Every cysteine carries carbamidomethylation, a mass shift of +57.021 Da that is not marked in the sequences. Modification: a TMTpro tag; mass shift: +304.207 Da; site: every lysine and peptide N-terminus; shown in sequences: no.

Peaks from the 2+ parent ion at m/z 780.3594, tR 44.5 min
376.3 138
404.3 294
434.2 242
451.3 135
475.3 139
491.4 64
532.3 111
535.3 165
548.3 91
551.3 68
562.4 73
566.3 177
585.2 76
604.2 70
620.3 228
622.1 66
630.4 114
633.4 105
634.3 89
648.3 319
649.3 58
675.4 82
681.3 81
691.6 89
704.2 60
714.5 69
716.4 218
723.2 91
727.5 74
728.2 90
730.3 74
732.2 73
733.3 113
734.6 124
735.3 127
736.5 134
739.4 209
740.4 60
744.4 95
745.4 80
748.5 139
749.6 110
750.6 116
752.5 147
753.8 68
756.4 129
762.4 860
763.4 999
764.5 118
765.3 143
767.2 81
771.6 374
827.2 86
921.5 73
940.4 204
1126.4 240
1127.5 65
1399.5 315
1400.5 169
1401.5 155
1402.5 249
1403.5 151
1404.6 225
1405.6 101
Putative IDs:
* EGELSTCGCSR, probability 0.99
Mods: only the fixed ones
Calculated mass: 1558.7040 Da
Precursor error: +0.1 ppm
Matched intensity: 20%
Observed mass: 1558.704 Da
Peaks accounted for:
  434.2 b1
  491.4 b2
  535.3 y9++
  620.3 b3
  622.1 y5-NH3
  723.2 y6-NH3
  733.3 b4
  771.6 parent-H2O++
  827.2 y7
  921.5 b6
  940.4 y8
  1126.4 y10
  1127.5 y10 iso1

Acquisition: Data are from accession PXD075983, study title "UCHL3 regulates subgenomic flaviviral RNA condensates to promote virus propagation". This one is from Homo sapiens. The sample: strain: HEK293; material: streptavidin pulldown of cell lysate; extract: biotinylated proteins (BASU proximity labelling, streptavidin enrichment); mixed conditions: ZIKV sfRNA-BoxB or control RNA motif, Zika virus or mock infection. Digestion: trypsin. MS/MS on Q Exactive HF, fragmentation by CID. Fragments were measured at unit resolution, so match them within 0.5 m/z.